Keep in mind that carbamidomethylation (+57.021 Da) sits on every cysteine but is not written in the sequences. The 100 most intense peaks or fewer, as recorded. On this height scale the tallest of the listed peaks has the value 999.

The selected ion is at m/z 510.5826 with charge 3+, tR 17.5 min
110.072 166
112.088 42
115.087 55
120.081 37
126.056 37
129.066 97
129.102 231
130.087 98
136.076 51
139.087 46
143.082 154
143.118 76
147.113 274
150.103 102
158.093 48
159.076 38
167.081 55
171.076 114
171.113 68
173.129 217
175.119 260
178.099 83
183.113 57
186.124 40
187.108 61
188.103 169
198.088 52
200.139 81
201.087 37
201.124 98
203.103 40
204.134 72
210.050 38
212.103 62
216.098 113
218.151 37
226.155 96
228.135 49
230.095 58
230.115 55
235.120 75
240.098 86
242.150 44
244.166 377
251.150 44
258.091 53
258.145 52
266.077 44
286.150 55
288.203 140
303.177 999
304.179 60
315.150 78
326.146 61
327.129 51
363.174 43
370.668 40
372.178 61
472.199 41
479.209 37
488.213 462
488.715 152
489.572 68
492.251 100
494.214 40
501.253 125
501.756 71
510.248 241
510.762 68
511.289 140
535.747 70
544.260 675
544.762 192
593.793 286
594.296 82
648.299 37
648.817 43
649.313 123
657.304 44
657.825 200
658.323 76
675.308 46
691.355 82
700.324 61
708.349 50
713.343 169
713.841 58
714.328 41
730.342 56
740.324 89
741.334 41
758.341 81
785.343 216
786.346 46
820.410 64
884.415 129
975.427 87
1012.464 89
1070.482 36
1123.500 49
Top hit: NTQVPARDTEDQR, probability 99%
Elemental formula: C60H100N22O25 | Theoretical neutral mass: 1528.7230 Da | Precursor error: +1.9 ppm | Matched intensity: 36% | Bond coverage: 8 of 12 | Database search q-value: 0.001 | Protein match: Cytochrome b-c1 complex subunit Rieske, mitochondrial (isp-1, O44512) | Residues: 98-110 | Organism: Caenorhabditis elegans | Order not fixed by the main ion series: P5-D8, E10-D11
Interpreted peaks:
m/z 112.088: Imm-R-NH3
m/z 158.093: y_1-NH3+
m/z 175.119: y_1+
m/z 188.103: a_2+
m/z 198.088: b_2-H2O+
m/z 216.098: b_2+
m/z 286.150: y_2-NH3+
m/z 303.177: y_2+
m/z 304.179: y_2+ isotope
m/z 326.146: b_3-H2O+
m/z 327.129: b_3-NH3+
m/z 492.251: b_9++
m/z 535.747: y_9-NH3++
m/z 544.260: y_9++
m/z 544.762: y_9++ isotope
m/z 593.793: y_10++
m/z 594.296: y_10++ isotope
m/z 648.299: y_5+
m/z 648.817: y_11-H2O++
m/z 649.313: y_11-NH3++
m/z 657.825: y_11++
m/z 658.323: y_11++ isotope
m/z 708.349: y_12++
m/z 1070.482: y_9-NH3+

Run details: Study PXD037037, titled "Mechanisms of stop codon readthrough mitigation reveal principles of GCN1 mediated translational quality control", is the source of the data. The study's record names Caenorhabditis elegans and Homo sapiens. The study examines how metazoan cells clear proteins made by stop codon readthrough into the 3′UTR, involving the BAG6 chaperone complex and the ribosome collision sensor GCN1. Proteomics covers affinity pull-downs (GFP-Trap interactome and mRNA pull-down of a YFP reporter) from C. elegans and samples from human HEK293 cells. Enzyme used for proteolysis: trypsin. Spectra were acquired by HCD fragmentation; the instrument was Q Exactive HF.